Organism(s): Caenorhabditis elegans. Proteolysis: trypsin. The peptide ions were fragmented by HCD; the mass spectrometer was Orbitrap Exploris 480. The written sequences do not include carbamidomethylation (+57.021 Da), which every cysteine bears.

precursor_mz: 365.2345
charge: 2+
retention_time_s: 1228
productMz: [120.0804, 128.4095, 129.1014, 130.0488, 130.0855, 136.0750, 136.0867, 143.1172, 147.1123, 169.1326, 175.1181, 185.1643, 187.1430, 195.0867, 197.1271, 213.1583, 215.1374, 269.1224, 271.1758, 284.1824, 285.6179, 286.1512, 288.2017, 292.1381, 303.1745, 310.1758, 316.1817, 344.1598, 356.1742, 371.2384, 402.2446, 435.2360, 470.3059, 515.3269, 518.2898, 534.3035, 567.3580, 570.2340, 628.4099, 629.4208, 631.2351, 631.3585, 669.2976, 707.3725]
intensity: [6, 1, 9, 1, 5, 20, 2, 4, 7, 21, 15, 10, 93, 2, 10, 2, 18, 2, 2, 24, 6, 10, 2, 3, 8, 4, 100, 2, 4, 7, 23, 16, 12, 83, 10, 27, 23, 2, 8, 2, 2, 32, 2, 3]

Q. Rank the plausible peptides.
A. TLVIAGR
P(correct): 85%
Close rivals: another sequence or form (15%)

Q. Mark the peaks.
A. 175.1181 y1, 187.1430 a2, 197.1271 b2-H2O, 215.1374 b2, 286.1512 y3-NH3, 303.1745 y3, 515.3269 y5, 628.4099 y6

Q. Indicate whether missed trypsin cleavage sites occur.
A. No site was missed.

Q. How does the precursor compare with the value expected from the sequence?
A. Taking 365.2345 as the calculated m/z, the error equals 0.0 ppm.

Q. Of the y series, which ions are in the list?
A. y1, y3, y5 and y6.